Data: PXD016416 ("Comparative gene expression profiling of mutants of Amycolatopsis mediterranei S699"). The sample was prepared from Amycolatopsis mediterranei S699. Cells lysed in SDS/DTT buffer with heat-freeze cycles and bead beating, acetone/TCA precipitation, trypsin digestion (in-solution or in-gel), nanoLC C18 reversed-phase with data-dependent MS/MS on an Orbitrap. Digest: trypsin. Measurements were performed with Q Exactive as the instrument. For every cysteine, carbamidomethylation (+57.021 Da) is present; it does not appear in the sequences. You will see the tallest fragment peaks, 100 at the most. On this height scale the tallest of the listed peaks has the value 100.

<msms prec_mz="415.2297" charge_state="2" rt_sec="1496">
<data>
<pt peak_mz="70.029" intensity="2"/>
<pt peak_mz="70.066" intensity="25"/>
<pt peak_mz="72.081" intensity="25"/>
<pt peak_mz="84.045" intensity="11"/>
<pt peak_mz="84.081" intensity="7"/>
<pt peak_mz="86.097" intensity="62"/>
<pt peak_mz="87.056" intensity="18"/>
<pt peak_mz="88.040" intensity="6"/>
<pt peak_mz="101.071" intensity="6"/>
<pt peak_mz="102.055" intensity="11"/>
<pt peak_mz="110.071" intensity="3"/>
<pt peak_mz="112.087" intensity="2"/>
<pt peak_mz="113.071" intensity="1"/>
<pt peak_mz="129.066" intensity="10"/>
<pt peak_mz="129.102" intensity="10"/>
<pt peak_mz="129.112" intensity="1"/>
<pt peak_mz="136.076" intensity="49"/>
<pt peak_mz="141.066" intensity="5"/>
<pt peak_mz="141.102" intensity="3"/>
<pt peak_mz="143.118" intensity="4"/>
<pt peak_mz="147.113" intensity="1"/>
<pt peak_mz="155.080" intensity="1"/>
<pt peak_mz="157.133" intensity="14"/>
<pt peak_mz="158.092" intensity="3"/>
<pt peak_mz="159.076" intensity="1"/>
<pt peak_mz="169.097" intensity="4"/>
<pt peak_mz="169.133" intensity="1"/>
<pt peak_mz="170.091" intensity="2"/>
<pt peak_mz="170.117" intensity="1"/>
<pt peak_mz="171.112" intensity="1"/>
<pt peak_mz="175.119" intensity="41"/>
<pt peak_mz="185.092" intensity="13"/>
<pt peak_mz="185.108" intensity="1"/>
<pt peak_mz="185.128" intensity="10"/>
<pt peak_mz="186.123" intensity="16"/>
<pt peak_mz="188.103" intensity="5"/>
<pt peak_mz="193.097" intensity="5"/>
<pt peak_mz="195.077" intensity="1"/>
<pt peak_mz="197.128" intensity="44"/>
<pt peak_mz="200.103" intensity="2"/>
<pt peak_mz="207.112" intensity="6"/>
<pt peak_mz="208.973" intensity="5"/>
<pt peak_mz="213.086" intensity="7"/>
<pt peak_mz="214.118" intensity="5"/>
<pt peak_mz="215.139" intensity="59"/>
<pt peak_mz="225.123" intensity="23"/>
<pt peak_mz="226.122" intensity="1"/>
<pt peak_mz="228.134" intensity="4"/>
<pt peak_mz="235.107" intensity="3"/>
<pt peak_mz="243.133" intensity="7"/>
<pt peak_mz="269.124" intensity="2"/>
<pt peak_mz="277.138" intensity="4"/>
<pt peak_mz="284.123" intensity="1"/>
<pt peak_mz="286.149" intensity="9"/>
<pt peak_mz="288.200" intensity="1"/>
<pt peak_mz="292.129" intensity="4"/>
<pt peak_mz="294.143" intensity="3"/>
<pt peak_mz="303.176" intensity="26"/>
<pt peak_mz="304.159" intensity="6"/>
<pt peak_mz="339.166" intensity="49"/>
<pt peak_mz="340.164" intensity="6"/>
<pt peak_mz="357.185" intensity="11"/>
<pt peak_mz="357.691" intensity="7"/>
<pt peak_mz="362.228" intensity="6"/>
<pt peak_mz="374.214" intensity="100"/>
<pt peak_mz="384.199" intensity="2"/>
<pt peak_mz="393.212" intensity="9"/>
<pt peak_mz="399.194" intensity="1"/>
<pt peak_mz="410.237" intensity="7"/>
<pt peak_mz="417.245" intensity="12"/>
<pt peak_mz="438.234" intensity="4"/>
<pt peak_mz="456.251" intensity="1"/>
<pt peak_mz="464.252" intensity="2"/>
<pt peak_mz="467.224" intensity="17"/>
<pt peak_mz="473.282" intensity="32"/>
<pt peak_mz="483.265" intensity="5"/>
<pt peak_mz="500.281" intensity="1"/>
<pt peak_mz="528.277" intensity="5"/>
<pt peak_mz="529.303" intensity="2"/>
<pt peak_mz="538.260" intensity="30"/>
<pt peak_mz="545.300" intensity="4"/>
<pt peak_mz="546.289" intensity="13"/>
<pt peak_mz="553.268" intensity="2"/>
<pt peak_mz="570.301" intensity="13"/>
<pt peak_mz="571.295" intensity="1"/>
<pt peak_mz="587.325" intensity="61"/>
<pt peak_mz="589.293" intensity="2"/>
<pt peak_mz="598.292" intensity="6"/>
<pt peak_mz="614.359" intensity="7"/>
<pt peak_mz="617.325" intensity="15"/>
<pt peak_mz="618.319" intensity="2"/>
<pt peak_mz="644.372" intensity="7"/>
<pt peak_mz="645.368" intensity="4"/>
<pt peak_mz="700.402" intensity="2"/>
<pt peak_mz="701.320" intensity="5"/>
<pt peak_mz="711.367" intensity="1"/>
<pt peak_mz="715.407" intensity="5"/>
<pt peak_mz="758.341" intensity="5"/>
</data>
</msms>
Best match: ELNVAQR
Estimated confidence: 0.99
Theoretical neutral mass: 828.4454 Da
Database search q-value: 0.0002
Source protein: S-adenosyl methyltransferase (RAM_46360, A0A9R0P7N4)
Organism: Amycolatopsis mediterranei
Order not fixed by the main ion series: none
Peak labels: 175.119 = y1 | 303.176 = y2 | 374.214 = y3 | 473.282 = y4 | 587.325 = y5 | 700.402 = y6 | 243.133 = b2 | 158.092 = y1-NH3 | 286.149 = y2-NH3 | 357.185 = y3-NH3 | 570.301 = y5-NH3 | 225.123 = b2-H2O | 339.166 = b3-H2O | 438.234 = b4-H2O | 102.055 = a1 | 215.139 = a2 | 143.118 = internal-VA-CO | 171.112 = internal-VA | 186.123 = internal-NV-CO | 200.103 = internal-AQ | 214.118 = internal-NV | 228.134 = internal-LN | 72.081 = imm V | 84.045 = imm E-H2O | 86.097 = imm L/I | 87.056 = imm N | 101.071 = imm Q | 112.087 = imm R-NH3 | 129.112 = imm R
Probable co-eluting peptide: AGYAYER (2+), giving 129.066 = b2 | 292.129 = b3 | 304.159 = y2 | 467.224 = y3 | 538.260 = y4 | 701.320 = y5 | 758.341 = y6